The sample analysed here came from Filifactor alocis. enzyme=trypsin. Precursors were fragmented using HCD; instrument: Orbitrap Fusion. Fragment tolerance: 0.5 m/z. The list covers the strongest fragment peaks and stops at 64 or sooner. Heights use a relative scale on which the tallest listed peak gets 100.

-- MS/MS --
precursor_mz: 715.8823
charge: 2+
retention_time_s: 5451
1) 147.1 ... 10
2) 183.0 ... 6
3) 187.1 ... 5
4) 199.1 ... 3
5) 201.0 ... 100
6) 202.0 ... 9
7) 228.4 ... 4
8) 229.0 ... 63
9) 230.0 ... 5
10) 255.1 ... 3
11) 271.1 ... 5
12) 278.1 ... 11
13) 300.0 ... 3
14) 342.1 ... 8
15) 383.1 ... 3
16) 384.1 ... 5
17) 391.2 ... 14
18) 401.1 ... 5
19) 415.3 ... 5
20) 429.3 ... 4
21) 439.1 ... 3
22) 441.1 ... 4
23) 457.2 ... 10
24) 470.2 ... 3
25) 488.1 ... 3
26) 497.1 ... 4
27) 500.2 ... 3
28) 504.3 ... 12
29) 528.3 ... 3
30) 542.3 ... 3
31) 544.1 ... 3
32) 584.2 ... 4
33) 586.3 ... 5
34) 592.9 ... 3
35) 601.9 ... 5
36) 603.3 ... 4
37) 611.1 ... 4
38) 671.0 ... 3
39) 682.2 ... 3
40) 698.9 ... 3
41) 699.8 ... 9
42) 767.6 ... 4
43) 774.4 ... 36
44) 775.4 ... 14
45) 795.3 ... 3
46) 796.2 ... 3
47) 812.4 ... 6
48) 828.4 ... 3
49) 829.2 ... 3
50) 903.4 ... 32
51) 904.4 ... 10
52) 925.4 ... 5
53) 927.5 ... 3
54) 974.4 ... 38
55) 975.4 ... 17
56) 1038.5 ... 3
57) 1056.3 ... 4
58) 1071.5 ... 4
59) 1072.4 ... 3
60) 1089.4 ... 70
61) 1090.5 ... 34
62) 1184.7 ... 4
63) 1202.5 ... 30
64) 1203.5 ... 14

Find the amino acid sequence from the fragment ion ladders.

Converting the precursor at m/z 715.8823 (2+) to neutral mass gives 1429.750 Da.

y ladder (C-terminus first), start = water + proton (19.018):
y1 147.1: +128.1 = K/Q
y2 278.1: +131.0 = M
y3 391.2: +113.1 = L/I
y4 504.3: +113.1 = L/I
y5 603.3: +99.0 = V
y7 774.4: +171.1 = perhaps G + N (order unknown)
y8 903.4: +129.0 = E
y9 974.4: +71.0 = A
y10 1089.4: +115.0 = D
y11 1202.5: +113.1 = L/I
Last y -> MH+ (whole peptide): 228.3 = perhaps D + L/I, or E + V, or M + P, or N + N (order unknown)

Reading from the N-terminal end, the b series starts at a proton (1.007):
b2 229.0: +228.0 = perhaps D + L/I, or E + V, or M + P, or N + N (order unknown)
b3 342.1: +113.1 = L/I
b4 457.2: +115.1 = D
b5 528.3: +71.1 = A
b(n) 828.4: +300.1 = perhaps H + Y, or N + W (order unknown)
b(n) 927.5: +99.1 = V

These steps get as far as {228.0}LDAE{171.1}VLLM(K/Q), leaving the gaps open. Read L as L or I.

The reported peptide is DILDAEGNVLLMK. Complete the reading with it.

228.0: DI, 228.111 by calculation
171.1: GN, 171.064 by calculation
The whole peptide comes to 1429.749 Da, against 1429.750 measured.

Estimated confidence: 99%
Ion assignments: a2+ = 201.0 | y10+ = 1089.4 | b2+ = 229.0 | y9+ = 974.4 | y7+ = 774.4 | y10+ iso1 = 1090.5 | y8+ = 903.4 | y11+ = 1202.5 | y9+ iso1 = 975.4 | y11+ iso1 = 1203.5 | y7+ iso1 = 775.4 | y3+ = 391.2 | y4+ = 504.3 | y2+ = 278.1 | y1+ = 147.1 | b4+ = 457.2 | y8+ iso1 = 904.4 | b3+ = 342.1 | y11++ = 601.9 | y5-NH3+ = 586.3 | y5+ = 603.3 | y11-H2O+ = 1184.7 | a4+ = 429.3 | y10-H2O+ = 1071.5 | b5+ = 528.3 | a5+ = 500.2 | b4-H2O+ = 439.1 | b8+ = 828.4 | b9+ = 927.5